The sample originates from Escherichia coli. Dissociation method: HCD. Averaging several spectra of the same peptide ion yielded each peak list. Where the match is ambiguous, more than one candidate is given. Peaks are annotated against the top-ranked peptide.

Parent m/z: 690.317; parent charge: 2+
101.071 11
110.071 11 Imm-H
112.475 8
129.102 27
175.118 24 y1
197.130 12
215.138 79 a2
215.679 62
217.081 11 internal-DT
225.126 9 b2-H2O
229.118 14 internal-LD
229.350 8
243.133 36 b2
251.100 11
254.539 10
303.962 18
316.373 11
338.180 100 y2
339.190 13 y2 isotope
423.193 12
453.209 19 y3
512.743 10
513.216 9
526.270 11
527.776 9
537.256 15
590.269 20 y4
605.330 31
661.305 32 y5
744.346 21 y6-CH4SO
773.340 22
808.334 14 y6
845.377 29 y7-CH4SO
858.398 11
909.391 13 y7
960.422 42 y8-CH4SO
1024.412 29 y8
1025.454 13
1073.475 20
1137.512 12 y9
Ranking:
  ELLDTM(+15.99)AHDYR (99%)
PTMs: oxidation on M6 | Calculated monoisotopic mass: 1378.6187 Da | Matched intensity: 61% | Protein match: Z-ring associated protein G (zapG, P0ADW3) | Taxon: Escherichia coli | Residues whose order the peaks leave open: E1-L2